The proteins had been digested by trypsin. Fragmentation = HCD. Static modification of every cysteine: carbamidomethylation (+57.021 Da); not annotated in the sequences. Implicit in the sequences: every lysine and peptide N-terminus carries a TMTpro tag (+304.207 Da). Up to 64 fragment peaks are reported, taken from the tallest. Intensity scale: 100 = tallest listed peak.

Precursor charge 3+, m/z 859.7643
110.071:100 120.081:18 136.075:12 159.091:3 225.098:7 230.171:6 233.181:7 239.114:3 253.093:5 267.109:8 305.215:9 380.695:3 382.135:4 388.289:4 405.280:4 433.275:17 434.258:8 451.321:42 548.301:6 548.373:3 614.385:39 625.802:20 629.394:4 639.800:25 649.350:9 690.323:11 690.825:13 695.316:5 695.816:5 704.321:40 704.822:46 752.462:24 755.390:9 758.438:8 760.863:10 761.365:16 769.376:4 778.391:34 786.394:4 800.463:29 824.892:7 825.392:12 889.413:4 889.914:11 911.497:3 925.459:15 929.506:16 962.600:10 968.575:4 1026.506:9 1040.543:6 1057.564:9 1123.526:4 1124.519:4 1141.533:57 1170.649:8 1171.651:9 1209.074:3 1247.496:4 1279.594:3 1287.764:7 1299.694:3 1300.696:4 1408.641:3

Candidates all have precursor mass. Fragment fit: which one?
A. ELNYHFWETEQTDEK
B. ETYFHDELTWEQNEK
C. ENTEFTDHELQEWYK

Chosen: C (ENTEFTDHELQEWYK). Matched b and y ions stand at 2 for A, 2 for B and 19 for C.

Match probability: 0.99
Identified fragments:
110.07 imm(H)
120.08 imm(F)
136.08 imm(Y)
159.09 imm(W)
225.10 internal DH-CO
239.11 internal HE-CO
253.09 internal DH
267.11 internal HE
305.22 tag ion
382.14 internal DHE
434.26 b1
451.32 y1
548.30 b2
614.39 y2
639.80 b8^2
649.35 b3
695.32 b9-H2O^2
695.82 b9-H2O^2 iso1
704.32 b9^2
704.82 b9^2 iso1
760.86 b10^2
761.37 b4-NH3
778.39 b4
800.46 y3
824.89 b11^2
825.39 b11^2 iso1
889.41 b12^2
911.50 y4-H2O
925.46 b5
929.51 y4
1026.51 b6
1040.54 y5-NH3
1057.56 y5
1123.53 b7-H2O
1124.52 b7-H2O iso1
1141.53 b7
1170.65 y6
1171.65 y6 iso1
1299.69 y7
1300.70 y7 iso1